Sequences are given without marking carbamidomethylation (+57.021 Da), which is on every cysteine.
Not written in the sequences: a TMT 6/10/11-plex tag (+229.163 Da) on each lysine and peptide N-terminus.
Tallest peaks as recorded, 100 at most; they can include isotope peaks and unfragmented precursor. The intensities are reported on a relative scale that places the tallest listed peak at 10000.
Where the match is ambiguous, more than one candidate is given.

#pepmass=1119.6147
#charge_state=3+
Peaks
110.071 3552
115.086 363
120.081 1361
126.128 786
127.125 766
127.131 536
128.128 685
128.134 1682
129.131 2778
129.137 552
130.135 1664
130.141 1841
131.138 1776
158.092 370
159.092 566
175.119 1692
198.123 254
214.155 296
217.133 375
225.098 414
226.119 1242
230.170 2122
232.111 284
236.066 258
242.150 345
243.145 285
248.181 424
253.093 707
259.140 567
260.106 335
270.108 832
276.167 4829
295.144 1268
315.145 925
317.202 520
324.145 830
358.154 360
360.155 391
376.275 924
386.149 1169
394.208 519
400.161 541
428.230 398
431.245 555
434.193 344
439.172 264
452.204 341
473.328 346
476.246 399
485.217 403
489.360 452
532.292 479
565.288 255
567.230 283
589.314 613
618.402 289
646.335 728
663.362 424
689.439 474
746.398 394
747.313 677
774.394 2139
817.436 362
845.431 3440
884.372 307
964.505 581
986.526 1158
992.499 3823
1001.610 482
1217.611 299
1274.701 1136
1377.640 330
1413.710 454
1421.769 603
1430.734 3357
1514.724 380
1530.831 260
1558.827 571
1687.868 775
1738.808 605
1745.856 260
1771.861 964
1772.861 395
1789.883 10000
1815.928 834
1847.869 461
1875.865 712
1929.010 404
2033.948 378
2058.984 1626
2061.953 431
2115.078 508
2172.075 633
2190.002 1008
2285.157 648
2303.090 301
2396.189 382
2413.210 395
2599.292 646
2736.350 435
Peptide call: KLEGDASDFHEQIADLQAQIAELK
ID confidence: very high
Modified residues: only the fixed ones | Monoisotopic mass: 3355.8232 Da | Precursor error: -0.3 ppm | Intensity explained: 30% | Backbone bonds with an ion: 12 of 23 | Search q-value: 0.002 | Organism: Homo sapiens | Order not fixed by the main ion series: K1-D5, A6-D8, A14-D15, L16-I20
Explained peaks:
ion	m/z
H immonium	110.071
F immonium	120.081
tag reporter	126.128
tag reporter	127.125
tag reporter	127.131
tag reporter	128.128
tag reporter	128.134
tag reporter	129.131
tag reporter	129.137
tag reporter	130.135
tag reporter	130.141
tag reporter	131.138
tag ion	230.170
y1+	376.275
y2+	489.360
y3+	618.402
y4+	689.439
b5+	1001.610
b8+	1274.701
b9+	1421.769
a10+	1530.831
b10+	1558.827
b11+	1687.868
b12+	1815.928
b13+	1929.010
b15+	2115.078

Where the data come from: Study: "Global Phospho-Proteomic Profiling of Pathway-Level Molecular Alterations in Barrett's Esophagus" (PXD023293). Sample species: Homo sapiens. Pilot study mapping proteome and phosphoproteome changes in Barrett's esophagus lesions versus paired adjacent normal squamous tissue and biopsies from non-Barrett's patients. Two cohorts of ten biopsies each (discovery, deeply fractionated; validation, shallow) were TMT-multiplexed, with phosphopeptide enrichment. Sample conditions: material: esophageal biopsy; multiplexed: Barrett's esophagus, paired adjacent normal and non-Barrett's control biopsies. Digestion: trypsin. Instrument: Q Exactive HF-X. Where isotope peaks gave a fragment's charge, it was converted to its singly charged m/z.